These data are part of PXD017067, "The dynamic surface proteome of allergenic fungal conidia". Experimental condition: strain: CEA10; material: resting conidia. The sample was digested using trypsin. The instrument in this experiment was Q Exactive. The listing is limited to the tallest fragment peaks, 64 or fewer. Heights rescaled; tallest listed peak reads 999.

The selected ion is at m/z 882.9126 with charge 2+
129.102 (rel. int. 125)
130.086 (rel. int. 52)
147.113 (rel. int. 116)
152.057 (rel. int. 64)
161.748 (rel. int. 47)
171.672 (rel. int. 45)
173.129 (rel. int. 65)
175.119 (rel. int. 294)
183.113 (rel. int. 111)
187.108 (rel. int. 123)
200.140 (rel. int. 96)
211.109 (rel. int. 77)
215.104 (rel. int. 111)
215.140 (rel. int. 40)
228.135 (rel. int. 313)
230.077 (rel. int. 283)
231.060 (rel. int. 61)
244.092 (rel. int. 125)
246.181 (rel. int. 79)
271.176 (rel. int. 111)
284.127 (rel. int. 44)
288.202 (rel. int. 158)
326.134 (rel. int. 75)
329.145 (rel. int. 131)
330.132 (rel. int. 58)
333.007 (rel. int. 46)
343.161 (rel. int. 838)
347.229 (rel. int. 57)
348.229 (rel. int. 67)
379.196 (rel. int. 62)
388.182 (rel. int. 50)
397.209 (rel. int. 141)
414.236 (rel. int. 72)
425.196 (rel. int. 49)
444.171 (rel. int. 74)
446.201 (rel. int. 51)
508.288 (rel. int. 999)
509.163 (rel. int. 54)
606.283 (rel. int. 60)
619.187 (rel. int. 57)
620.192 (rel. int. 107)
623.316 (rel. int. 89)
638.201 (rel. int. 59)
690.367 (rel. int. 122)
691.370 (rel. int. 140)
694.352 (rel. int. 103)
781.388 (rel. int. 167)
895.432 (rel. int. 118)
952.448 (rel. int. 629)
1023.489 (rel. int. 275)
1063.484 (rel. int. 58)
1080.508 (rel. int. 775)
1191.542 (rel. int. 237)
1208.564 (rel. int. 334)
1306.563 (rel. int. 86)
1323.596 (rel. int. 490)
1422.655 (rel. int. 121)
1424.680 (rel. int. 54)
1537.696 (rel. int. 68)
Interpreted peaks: [(175.119, "y1 +R"), (288.202, "y2 +I"), (508.288, "y4 +GY"), (623.316, "y5 +D"), (694.352, "y6 +A"), (781.388, "y7 +S"), (895.432, "y8 +N"), (952.448, "y9 +G"), (1023.489, "y10 +A"), (1080.508, "y11 +G"), (1208.564, "y12 +Q"), (1323.596, "y13 +D"), (1422.655, "y14 +V"), (1537.696, "y15 +D"), (228.135, "b2 +IN"), (343.161, "b3 +D"), (271.176, "y2-NH3"), (606.283, "y5-NH3"), (1063.484, "y11-NH3"), (1191.542, "y12-NH3"), (1306.563, "y13-NH3"), (211.109, "b2-NH3"), (326.134, "b3-NH3"), (200.140, "a2"), (187.108, "int DV-CO"), (215.104, "int DV"), (230.077, "int ND"), (244.092, "int DQ"), (329.145, "int NDV"), (330.132, "int DVD"), (444.171, "int NDVD")]
Suggested sequence: INDVDQGAGNSADGYIR
Estimated probability: 99%
PTMs: none
Formula: C72H113N23O29
Calculated monoisotopic mass: 1763.8075 Da
Precursor error: +1.8 ppm
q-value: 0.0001
Source protein: AA9 family lytic polysaccharide monooxygenase C (AA9C, Q4WBU0)
Protein positions: 28-44
Cleavage: one end was not made by the enzyme